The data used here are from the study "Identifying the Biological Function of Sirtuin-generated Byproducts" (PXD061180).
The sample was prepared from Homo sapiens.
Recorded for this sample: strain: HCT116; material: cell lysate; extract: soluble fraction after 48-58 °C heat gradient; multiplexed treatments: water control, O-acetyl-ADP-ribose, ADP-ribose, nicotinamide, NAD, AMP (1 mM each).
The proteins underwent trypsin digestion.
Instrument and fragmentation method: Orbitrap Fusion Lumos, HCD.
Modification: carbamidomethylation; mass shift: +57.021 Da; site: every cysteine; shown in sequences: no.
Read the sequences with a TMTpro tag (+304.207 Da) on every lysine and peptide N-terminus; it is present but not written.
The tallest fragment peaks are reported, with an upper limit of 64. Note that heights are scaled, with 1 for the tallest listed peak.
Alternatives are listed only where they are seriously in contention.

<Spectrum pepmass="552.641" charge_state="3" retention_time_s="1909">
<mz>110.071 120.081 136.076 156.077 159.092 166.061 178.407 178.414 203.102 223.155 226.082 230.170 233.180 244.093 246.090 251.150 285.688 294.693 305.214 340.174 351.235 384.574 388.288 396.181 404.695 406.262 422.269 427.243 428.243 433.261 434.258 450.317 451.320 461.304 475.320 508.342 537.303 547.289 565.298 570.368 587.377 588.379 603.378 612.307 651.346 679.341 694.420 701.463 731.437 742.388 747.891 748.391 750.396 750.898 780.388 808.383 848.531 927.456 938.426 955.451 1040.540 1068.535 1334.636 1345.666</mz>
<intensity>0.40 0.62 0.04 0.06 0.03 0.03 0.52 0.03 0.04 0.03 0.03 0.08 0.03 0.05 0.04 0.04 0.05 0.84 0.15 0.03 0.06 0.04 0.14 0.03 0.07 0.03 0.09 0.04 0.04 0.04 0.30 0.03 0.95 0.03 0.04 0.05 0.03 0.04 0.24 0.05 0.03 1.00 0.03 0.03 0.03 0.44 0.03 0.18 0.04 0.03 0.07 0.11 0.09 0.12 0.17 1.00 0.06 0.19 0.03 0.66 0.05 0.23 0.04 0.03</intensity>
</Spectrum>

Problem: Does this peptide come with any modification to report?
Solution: The answer is no.

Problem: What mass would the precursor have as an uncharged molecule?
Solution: Applying (m/z − 1.00728) × 3 yields 1654.901 Da.

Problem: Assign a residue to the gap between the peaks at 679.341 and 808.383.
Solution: Observed 129.042, residue mass 129.043, matched to glutamate (E).

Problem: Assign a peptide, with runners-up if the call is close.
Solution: EMNEFIHK, 0.99

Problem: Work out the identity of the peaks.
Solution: [(110.071, "immonium H"), (120.081, "immonium F"), (223.155, "internal IH-CO"), (226.082, "internal NE-H2O"), (244.093, "internal NE"), (246.090, "internal MN"), (251.150, "internal IH"), (294.693, "y2++"), (305.214, "whole tag"), (351.235, "y3++"), (406.262, "a1+"), (434.258, "b1+"), (451.320, "y1+"), (537.303, "a2+"), (547.289, "b2-H2O+"), (565.298, "b2+"), (570.368, "y2-H2O+"), (588.379, "y2+"), (651.346, "a3+"), (679.341, "b3+"), (701.463, "y3+"), (780.388, "a4+"), (808.383, "b4+"), (848.531, "y4+"), (927.456, "a5+"), (938.426, "b5-NH3+"), (955.451, "b5+"), (1040.540, "a6+"), (1068.535, "b6+")]

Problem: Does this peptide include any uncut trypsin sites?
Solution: None present.

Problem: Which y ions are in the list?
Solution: y1, y2, y3 and y4.

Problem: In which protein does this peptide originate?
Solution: Arginine/serine-rich protein PNISR (PNISR, Q8TF01), residues 454 to 461.

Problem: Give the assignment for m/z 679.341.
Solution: The peak at m/z 679.341 is the ion b3+, which here means the first 3 residues (EMN), charge 1+.